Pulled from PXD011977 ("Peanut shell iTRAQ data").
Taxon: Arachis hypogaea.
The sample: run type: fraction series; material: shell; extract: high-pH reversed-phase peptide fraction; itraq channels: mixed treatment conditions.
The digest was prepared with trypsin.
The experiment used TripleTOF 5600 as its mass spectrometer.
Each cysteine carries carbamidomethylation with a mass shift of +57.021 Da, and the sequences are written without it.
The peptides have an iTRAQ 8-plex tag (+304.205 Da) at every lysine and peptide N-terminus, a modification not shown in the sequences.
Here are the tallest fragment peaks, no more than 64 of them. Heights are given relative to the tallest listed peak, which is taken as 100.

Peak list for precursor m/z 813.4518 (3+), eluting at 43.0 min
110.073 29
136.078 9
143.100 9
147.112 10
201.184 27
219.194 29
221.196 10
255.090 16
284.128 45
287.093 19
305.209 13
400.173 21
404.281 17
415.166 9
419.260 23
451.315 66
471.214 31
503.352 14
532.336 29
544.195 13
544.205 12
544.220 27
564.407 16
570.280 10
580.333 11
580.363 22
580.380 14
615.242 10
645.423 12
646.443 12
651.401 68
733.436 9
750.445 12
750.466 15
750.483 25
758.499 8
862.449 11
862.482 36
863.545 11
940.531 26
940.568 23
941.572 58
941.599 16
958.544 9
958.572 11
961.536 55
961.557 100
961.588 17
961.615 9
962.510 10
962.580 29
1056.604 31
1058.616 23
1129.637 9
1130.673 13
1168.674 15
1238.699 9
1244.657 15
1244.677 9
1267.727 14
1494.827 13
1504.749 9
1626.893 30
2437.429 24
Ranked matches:
#1 VVTEEVPADMEALVAEK (confident, 99%)
Modifications: only the fixed ones
Calculated mass: 2437.3236 Da
Explained intensity: 32%
Bond coverage: 14 of 16
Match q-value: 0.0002
Source protein: Elongation factor G, mitochondrial (Ahy_B06g085178, A0A444YTR5)
Location: 259-275
Observed mass: 2437.334 Da
Residues whose order the peaks leave open: T3-E4, M10-E11
Matched peaks:
- 451.315: y(1)
- 580.363: y(2)
- 651.401: y(3)
- 750.466: y(4)
- 863.545: y(5)
- 404.281: b(1)
- 503.352: b(2)
- 733.436: b(4)
- 862.482: b(5)
- 961.557: b(6)
- 1058.616: b(7)
- 1129.637: b(8)
- 1244.677: b(9)
- 1504.749: b(11)
- 415.166: PADM internal
- 544.205: PADME internal
- 615.242: PADMEA internal